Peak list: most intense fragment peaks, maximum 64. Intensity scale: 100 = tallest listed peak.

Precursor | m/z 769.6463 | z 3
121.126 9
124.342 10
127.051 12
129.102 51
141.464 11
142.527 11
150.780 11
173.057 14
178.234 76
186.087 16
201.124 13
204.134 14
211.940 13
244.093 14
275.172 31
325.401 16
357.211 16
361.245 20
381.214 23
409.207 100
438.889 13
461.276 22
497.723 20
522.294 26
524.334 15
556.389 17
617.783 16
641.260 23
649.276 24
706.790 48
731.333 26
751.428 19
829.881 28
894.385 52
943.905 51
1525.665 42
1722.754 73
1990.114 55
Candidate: GDANYNM[Oxidation]LDTSDVC[Carbamidomethyl]C[Carbamidomethyl]M[Oxidation]RPR
Chance of being right: 0.90
PTMs: oxidation on M7, carbamidomethylation on C14, carbamidomethylation on C15 and oxidation on M16; Formula: C89H143N29O35S4; Precursor mass error: -0.6 ppm; Share of listed intensity explained: 15%; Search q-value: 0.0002; Protein's organism: Trichoplusia ni
Ion assignments:
- y11++, 706.790
- y12+, 1525.665
- y10++, 649.276
- y7++, 497.723
- b2+, 173.057
- b3+, 244.093

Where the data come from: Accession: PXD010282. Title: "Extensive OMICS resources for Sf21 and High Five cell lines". Species listed for the study: Spodoptera frugiperda and Trichoplusia ni. Recorded for this sample: strain: High Five; material: cells; extract: tryptic peptides, high pH reversed-phase prefractionated; method: MaxQuant Andromeda peak list, HCD FTMS. Protein digestion was performed with trypsin. The software merged each recognised isotope cluster into one peak at charge 1.